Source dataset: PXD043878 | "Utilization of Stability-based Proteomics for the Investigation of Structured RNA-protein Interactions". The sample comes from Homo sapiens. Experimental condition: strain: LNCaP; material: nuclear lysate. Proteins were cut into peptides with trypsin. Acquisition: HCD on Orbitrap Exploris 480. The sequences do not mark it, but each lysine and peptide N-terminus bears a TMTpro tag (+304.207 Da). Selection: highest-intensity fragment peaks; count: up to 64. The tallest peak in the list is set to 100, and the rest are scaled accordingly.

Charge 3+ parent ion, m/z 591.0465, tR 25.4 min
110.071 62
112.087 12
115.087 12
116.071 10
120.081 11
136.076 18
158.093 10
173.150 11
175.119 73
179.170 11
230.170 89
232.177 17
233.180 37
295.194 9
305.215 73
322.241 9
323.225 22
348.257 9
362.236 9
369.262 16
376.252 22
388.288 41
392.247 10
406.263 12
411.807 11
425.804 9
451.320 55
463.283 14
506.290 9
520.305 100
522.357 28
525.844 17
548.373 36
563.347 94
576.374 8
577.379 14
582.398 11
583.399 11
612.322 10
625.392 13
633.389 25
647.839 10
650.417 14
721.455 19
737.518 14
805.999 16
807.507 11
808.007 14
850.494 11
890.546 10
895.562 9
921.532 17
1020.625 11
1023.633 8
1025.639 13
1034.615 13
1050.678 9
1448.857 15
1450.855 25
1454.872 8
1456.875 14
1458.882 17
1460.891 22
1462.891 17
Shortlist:
#1 KIAEAQAK, 99%
Modified residues: only the fixed ones
Formula: C61[13C]21H142N14[15N]6O21
Calculated monoisotopic mass: 1770.1185 Da
Organism: Homo sapiens
Measured neutral mass: 1770.118 Da
Peak labels:
110.071 62 unknown
112.087 12 unknown
115.087 12 unknown
116.071 10 unknown
120.081 11 unknown
136.076 18 unknown
158.093 10 unknown
173.150 11 unknown
175.119 73 unknown
179.170 11 unknown
230.170 89 unknown
232.177 17 unknown
233.180 37 unknown
295.194 9 unknown
305.215 73 intact tag
322.241 9 unknown
323.225 22 unknown
348.257 9 unknown
362.236 9 unknown
369.262 16 b1^2
376.252 22 unknown
388.288 41 unknown
392.247 10 unknown
406.263 12 unknown
411.807 11 unknown
425.804 9 b2^2
451.320 55 y1
463.283 14 unknown
506.290 9 unknown
520.305 100 unknown
522.357 28 y2
525.844 17 b4^2
548.373 36 unknown
563.347 94 unknown
576.374 8 unknown
577.379 14 unknown
582.398 11 unknown
583.399 11 unknown
612.322 10 unknown
625.392 13 b6^2
633.389 25 y3-NH3
647.839 10 unknown
650.417 14 y3
721.455 19 y4
737.518 14 b1
805.999 16 unknown
807.507 11 unknown
808.007 14 unknown
850.494 11 y5
890.546 10 unknown
895.562 9 unknown
921.532 17 y6
1020.625 11 unknown
1023.633 8 unknown
1025.639 13 unknown
1034.615 13 y7
1050.678 9 b4
1448.857 15 unknown
1450.855 25 unknown
1454.872 8 unknown
1456.875 14 unknown
1458.882 17 unknown
1460.891 22 unknown
1462.891 17 unknown